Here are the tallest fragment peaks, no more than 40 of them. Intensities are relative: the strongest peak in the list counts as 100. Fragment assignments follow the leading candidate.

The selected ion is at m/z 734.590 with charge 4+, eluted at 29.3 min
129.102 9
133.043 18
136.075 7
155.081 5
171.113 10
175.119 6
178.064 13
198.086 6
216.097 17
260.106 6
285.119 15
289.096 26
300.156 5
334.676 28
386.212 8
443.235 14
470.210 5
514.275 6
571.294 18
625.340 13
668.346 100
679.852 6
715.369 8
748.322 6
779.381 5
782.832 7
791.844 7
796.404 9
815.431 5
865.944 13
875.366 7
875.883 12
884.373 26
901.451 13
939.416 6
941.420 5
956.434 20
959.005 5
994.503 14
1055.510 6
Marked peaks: [(175.119, "y1 +R"), (386.212, "y4 +PGG"), (443.235, "y5 +G"), (514.275, "y6 +A"), (571.294, "y7 +G"), (668.346, "y8 +P"), (334.676, "y8++"), (796.404, "y9 +Q"), (956.434, "y10 +C[+57.0215]"), (1055.510, "y11 +V"), (941.420, "y27+++"), (171.113, "b2 +LG"), (300.156, "b3 +E"), (748.322, "b13++"), (791.844, "b14++ +S"), (884.373, "b16++ +QG"), (779.381, "y9-NH3"), (939.416, "y10-NH3"), (470.210, "y10-NH3++"), (782.832, "b14-H2O++"), (875.366, "b16-H2O++"), (155.081, "PG internal"), (198.086, "SQ-H2O internal"), (216.097, "SQ internal"), (260.106, "VC[+57.0215] internal"), (289.096, "C[+57.0215]Q internal"), (133.043, "imm(C(cam))")]
Ranked matches:
1. LGEPC[+57.0215]DQLHVC[+57.0215]DASQGLVC[+57.0215]QPGAGPGGR [99%]
Calculated mass: 2934.3171 Da
Bonds covered: 15 of 27
Species: Homo sapiens
Neutral mass: 2934.331 Da
Residues the ladder does not order: P4-A13, Q15-G16, P25-G27

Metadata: Sample source (organism): Homo sapiens. Fragmentation: HCD.